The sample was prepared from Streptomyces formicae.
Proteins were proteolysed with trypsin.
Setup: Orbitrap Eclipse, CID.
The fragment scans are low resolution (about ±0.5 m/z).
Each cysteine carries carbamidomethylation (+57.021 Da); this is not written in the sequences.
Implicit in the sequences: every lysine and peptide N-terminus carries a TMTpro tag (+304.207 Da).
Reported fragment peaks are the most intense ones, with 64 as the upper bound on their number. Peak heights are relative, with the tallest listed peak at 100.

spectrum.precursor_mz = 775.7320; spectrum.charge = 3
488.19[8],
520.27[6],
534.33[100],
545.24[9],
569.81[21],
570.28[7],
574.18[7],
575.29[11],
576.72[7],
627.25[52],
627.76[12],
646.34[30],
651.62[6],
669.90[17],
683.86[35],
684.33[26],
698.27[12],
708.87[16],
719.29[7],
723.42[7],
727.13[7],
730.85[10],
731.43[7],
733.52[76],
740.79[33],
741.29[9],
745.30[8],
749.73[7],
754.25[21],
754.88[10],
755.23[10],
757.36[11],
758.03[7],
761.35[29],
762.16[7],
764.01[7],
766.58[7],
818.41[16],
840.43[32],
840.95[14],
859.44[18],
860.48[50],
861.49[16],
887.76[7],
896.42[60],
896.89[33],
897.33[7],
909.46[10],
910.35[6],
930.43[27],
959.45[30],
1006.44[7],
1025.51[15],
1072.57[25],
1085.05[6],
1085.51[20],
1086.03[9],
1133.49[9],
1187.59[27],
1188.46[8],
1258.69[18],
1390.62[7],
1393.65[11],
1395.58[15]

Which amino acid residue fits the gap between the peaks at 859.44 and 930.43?
The residue matching the gap of 70.99 is alanine (A), residue mass 71.04.

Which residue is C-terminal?
Arginine (R)

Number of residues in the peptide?
Residue count: 20.

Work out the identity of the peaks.
488.19 is y4, 575.29 is y5 +S, 646.34 is y6 +A, 761.35 is y7 +D, 860.48 is y8 +V, 959.45 is y9 +V, 1072.57 is y10 +L, 1187.59 is y11 +D, 1258.69 is y12 +A, 1395.58 is y13 +H, 698.27 is y13++, 896.42 is y17++, 534.33 is b3 +GGD, 859.44 is b6 +PVE, 930.43 is b7 +A, 569.81 is b9++ +HA, 627.25 is b10++ +D, 683.86 is b11++ +L, 733.52 is b12++ +V, 840.43 is b14++ +VD, 762.16 is y7 iso1, 861.49 is y8 iso1, 1188.46 is y11 iso1

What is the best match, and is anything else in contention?
GGDPVEAHADLVVDASGQQR, very strong

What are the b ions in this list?
b3, b6, b7, b9, b10, b11, b12 and b14.

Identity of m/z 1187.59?
The peak at m/z 1187.59 is y11: the last 11 residues (DLVVDASGQQR), charge 1+.

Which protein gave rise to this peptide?
FAD-binding protein (KY5_6674, A0A291QJE3), residues 150 to 169.